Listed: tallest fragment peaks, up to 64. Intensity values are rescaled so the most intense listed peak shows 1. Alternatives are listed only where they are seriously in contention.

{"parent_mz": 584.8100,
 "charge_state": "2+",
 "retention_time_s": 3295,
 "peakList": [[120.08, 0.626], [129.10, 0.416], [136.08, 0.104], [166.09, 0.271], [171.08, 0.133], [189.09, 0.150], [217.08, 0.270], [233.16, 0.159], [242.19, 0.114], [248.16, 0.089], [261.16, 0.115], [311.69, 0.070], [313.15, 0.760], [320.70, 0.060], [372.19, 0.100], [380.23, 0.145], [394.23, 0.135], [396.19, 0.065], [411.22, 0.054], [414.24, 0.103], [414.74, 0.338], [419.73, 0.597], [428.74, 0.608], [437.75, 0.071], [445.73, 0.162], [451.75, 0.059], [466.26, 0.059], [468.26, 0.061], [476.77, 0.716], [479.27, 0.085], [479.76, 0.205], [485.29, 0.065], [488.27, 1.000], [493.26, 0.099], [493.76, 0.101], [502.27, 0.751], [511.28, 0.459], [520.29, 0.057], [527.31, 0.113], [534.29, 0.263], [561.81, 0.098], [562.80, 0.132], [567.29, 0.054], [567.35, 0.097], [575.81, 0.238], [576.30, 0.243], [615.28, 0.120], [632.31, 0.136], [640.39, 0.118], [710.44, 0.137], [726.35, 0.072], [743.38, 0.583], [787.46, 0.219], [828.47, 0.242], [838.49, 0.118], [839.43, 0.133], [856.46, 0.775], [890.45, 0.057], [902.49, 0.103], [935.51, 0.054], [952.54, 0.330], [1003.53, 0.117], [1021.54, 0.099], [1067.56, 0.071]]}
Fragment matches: y(1) (166.09) | y(2) (313.15) | y(5) (710.44) | y(6) (838.49) | y(7) (952.54) | y(7)++ (476.77) | y(8) (1067.56) | y(8)++ (534.29) | b(2) (217.08) | b(5) (615.28) | b(6) (743.38) | b(6)++ (372.19) | b(7) (856.46) | b(7)++ (428.74) | b(8) (1003.53) | b(8)++ (502.27) | y(7)-NH3 (935.51) | y(7)-NH3++ (468.26) | b(6)-NH3 (726.35) | b(7)-NH3 (839.43) | b(7)-H2O++ (419.73) | b(8)-H2O++ (493.26) | b(8)-NH3++ (493.76) | a(2) (189.09) | a(7) (828.47) | parent-H2O++ (575.81) | parent-NH3++ (576.30) | int LF-CO (233.16) | int KL (242.19) | int LF (261.16) | int NQRK (527.31) | imm. F (120.08)
Proposed sequence: TDNQRKLFF [0.99]
Modified residues: none
Theoretical neutral mass: 1167.6037 Da
Share of listed intensity explained: 64%
Cleavages seen: 8 of 8
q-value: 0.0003
Stretches of unproven order: none

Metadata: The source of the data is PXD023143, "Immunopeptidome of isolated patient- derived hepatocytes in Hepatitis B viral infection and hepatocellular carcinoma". Sampled organism(s): Homo sapiens. Sample conditions: extract: HLA-I bound peptides (immunoprecipitation). Data were acquired on peptides that had not been treated with a protease. Instrument: Orbitrap Fusion Lumos (fragmentation by HCD).